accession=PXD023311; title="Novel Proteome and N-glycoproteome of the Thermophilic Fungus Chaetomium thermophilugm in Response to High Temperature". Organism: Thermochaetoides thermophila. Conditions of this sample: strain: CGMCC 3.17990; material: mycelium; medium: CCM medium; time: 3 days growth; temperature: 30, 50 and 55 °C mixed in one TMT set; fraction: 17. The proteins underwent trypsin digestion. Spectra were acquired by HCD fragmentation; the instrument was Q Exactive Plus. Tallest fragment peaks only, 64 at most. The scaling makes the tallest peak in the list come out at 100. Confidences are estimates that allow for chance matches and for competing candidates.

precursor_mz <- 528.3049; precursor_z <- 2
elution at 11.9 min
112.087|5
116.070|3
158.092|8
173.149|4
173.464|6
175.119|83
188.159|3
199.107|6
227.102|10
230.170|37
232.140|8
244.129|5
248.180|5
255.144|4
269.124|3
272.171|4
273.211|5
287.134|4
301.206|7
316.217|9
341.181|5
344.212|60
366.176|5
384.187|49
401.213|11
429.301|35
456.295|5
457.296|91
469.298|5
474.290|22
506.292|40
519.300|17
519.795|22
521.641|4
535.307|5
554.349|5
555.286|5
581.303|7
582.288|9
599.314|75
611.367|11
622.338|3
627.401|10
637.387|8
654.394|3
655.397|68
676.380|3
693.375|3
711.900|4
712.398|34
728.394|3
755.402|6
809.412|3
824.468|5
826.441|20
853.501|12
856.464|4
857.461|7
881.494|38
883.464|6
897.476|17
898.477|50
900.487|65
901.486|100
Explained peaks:
112.087,Imm-R-NH3
158.092,y(1)-NH3
175.119,y(1)
199.107,internal PT
227.102,internal PE
230.170,whole tag
287.134,y(2)-NH3
316.217,a(1)
344.212,b(1)
384.187,y(3)-NH3
401.213,y(3)
429.301,a(2)
457.296,b(2)
519.300,p-H2O^2
519.795,p-NH3^2
554.349,b(3)
581.303,y(5)-H2O
582.288,y(5)-NH3
599.314,y(5)
627.401,a(4)
637.387,b(4)-H2O
655.397,b(4)
712.398,y(6)
853.501,a(6)
881.494,b(6)
First choice: [TMT6plex]-NIPTPER - strong
Molecular formula: C43[13C]4H79N12[15N]O14 | Calculated monoisotopic mass: 1054.5974 Da | Mass error: -2.0 ppm | Share of listed intensity explained: 60% | Bond coverage: 5 of 6 | Source protein: UPF0045 protein ECM15-like protein (CTHT_0024790, G0S5M4) | Protein positions: 7-13 | Measured neutral mass: 1054.595 Da